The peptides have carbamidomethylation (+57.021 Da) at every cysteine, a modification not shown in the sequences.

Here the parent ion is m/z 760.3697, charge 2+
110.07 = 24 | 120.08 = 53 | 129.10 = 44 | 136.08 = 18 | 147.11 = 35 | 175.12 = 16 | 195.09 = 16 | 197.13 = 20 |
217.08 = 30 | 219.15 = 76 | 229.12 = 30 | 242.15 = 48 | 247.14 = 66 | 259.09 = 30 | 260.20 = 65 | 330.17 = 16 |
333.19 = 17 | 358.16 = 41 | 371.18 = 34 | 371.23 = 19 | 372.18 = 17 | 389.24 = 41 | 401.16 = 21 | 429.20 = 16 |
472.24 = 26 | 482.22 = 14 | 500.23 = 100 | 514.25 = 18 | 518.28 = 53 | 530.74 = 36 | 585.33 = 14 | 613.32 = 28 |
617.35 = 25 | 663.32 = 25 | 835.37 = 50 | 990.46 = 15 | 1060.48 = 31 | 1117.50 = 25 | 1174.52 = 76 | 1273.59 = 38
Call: FVVGGPQGDCGLTGR - 99%
Error: -0.0 ppm; Matched intensity: 38%; Precursor neutral mass: 1518.725 Da
Fragment annotation:
ion	m/z
y1+	175.12
y3+	333.19
y6+	663.32
y8+	835.37
y9++	482.22
y10+	1060.48
y10++	530.74
y11+	1117.50
y12+	1174.52
y13+	1273.59
b2+	247.14
a2+	219.15
imm(F)	120.08

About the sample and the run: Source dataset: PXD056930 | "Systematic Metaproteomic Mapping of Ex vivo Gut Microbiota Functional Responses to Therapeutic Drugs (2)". Recorded for this sample: organism: human gut metagenome; material: feces (ex vivo cultured gut microbiota). Proteolytic enzyme: trypsin. Setup: Orbitrap Exploris 480, HCD.